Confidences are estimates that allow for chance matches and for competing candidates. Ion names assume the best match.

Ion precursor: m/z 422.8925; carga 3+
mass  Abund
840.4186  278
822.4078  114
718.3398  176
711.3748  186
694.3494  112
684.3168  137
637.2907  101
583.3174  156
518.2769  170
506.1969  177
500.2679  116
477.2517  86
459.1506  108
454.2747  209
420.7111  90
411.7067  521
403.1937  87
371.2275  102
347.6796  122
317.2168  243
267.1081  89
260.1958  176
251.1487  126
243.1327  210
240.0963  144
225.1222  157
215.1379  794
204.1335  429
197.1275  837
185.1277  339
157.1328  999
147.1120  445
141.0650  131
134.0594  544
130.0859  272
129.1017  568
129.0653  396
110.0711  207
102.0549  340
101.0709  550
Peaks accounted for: 101.0709 -> Q immonium | 102.0549 -> a1 | 110.0711 -> H immonium | 129.1017 -> y1-18 | 130.0859 -> y1-17 | 147.1120 -> y1 | 157.1328 -> int(LA-28) | 185.1277 -> int(LA) | 204.1335 -> y2 | 215.1379 -> a2 | 225.1222 -> b2-18 | 243.1327 -> b2 | 251.1487 -> int(HL) | 267.1081 -> int(EH) | 317.2168 -> y3 | 347.6796 -> y6-17^2 | 411.7067 -> y7-18^2 | 420.7111 -> y7^2 | 454.2747 -> y4 | 477.2517 -> y8^2 | 583.3174 -> y5 | 694.3494 -> y6-17 | 711.3748 -> y6 | 822.4078 -> y7-18 | 840.4186 -> y7
Candidates, best first:
#1 ELALEQEHLGK [near certain, 99%]
Modifications: none | Calculated monoisotopic mass: 1265.6616 Da | Bond coverage: 9 of 10 | Source protein: Chaperone protein ClpB (clpB, A0A0K2GCG7) | Protein's organism: Nitrospira moscoviensis | Precursor neutral mass: 1265.656 Da

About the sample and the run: The sample under study is from Nitrospira moscoviensis. The peptides result from digestion with trypsin. The instrument in this experiment was Q Exactive.